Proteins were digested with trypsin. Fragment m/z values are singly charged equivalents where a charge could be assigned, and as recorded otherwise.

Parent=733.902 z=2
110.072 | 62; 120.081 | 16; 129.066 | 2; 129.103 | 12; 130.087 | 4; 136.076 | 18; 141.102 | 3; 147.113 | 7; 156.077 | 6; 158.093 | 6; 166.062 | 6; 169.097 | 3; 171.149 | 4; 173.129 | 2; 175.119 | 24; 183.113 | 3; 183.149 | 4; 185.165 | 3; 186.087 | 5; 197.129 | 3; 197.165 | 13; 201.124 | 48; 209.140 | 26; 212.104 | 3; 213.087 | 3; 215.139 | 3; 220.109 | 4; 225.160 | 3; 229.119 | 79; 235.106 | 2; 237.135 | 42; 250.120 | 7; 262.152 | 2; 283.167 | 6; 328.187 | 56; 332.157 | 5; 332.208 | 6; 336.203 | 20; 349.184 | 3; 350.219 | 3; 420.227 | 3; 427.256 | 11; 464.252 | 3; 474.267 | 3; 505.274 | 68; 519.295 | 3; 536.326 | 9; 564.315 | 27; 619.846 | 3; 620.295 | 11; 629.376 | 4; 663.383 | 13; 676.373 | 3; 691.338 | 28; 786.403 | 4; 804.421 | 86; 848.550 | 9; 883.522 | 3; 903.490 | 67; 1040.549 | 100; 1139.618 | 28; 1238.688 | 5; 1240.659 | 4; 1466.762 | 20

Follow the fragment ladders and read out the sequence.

The neutral mass is 1465.789 Da for the 2+ precursor at m/z 733.902.

From a start of water plus a proton (19.018), the y ions read from the C-terminal end:
y1 175.119: +156.101 = R
y2 262.152: +87.033 = S
y3 349.184: +87.032 = S
y ion 505.274: +156.090 = a gap that may be R, or G + V (this step gives no order)
y ion 620.295: +115.021 = D
y ion 691.338: +71.043 = A
y ion 804.421: +113.083 = L/I
y ion 903.490: +99.069 = V
y ion 1040.549: +137.059 = H
y ion 1139.618: +99.069 = V
y ion 1238.688: +99.070 = V
Mass difference, last y ion to MH+: 228.11 = a gap that may be D + L/I, or E + V, or M + P (this step gives no order)

Reading from the N-terminal end, the b series starts at a proton (1.007):
b2 229.119: +228.112 = a gap that may be D + L/I, or E + V, or M + P (this step gives no order)
b3 328.187: +99.068 = V
b4 427.256: +99.069 = V
b5 564.315: +137.059 = H
b6 663.383: +99.068 = V

The steps fix [228.112 Da]VVHVLAD[156.090 Da]SSR, where a mass stands for residues that they leave open. Leu and Ile weigh the same, so both are written L.

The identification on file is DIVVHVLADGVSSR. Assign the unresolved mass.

228.112: DI, 228.111 by calculation
156.090: GV, 156.090 by calculation
Peptide mass: 1465.789 Da (calculated).

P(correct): 99%
Matched peaks: imm(H) 110.07, y1-17 158.09, y1 175.12, a2 201.12, internal-VH-28 209.14, b2 229.12, internal-VH 237.14, y2 262.15, b3 328.19, y3-17 332.16, internal-VVH 336.20, y3 349.18, internal-HVL 350.22, b4 427.26, y5 505.27, b5 564.32, y12^2+ 619.85, y6 620.30, b6 663.38, y7 691.34, y8 804.42, y9 903.49, y10 1040.55, y11 1139.62, y12 1238.69